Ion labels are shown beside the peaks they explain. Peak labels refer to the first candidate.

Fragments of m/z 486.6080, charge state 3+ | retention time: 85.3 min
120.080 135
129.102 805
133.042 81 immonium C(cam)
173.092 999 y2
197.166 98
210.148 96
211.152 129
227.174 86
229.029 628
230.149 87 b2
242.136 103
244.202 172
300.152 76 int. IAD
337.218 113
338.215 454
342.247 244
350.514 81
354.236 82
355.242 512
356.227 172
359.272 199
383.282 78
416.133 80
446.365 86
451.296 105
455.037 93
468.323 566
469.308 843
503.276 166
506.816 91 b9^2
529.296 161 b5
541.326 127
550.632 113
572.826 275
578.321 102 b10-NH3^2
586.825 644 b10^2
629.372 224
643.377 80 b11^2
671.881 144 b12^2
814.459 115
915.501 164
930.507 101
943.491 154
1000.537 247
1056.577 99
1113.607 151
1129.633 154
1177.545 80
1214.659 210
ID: KTIADIIRTC[Carbamidomethyl]LGP
Assignment confidence: 99%
Next best: -
PTMs: carbamidomethylation on C10 | Molecular formula: C63H112N18O19S | Calculated monoisotopic mass: 1456.8072 Da | Precursor error: -3.4 ppm | Matched intensity: 23% | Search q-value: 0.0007 | Neutral mass: 1456.802 Da | Order taken from the database: K1-T2, I3-D5, I6-T9

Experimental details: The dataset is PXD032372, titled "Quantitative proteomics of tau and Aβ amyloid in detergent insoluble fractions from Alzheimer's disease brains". The sample comes from Homo sapiens. Sample conditions: material: frontal cortex; clinical group: Alzheimer's disease. Peptides were produced with Lys-N as the protease. The spectra come from Orbitrap Eclipse, and fragmentation was by HCD.